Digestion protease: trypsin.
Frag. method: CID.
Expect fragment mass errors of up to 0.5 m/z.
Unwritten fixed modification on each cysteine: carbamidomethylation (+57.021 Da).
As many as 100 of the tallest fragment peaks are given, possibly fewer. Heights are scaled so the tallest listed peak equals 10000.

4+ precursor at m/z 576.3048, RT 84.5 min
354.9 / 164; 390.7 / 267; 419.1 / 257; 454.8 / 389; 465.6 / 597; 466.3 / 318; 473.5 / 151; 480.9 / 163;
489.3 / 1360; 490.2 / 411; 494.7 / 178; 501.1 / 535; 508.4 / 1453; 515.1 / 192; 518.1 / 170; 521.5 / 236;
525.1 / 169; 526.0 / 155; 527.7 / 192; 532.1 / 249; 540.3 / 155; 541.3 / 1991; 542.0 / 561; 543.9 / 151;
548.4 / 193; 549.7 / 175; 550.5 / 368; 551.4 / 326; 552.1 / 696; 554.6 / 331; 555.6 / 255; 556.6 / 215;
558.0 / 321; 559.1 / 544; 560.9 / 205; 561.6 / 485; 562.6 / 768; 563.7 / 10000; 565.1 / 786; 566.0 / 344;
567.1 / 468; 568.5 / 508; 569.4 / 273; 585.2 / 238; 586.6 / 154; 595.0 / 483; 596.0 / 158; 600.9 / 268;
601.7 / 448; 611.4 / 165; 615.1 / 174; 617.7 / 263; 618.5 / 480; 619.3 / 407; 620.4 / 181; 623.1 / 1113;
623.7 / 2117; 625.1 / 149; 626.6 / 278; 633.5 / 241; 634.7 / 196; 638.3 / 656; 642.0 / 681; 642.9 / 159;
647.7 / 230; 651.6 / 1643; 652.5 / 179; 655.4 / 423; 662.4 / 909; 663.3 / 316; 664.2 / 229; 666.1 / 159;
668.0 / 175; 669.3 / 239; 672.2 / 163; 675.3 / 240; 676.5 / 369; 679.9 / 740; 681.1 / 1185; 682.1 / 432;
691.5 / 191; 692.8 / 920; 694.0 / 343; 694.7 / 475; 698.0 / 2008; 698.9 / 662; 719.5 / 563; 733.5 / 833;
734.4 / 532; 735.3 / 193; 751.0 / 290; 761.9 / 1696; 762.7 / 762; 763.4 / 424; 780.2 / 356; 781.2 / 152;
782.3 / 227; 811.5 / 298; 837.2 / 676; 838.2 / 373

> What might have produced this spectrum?
GRMEPIRWLLAAAGVEFEEK
Estimated confidence: 99%

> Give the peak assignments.
552.1 = y4 | 681.1 = y5 | 780.2 = y6 | 837.2 = y7 | 662.4 = b11(2+) | 698.0 = b12(2+) | 733.5 = b13(2+) | 489.3 = b13(3+) | 761.9 = b14(2+) | 508.4 = b14(3+) | 541.3 = b15(3+) | 682.1 = y5 M+1 | 781.2 = y6 M+1 | 838.2 = y7 M+1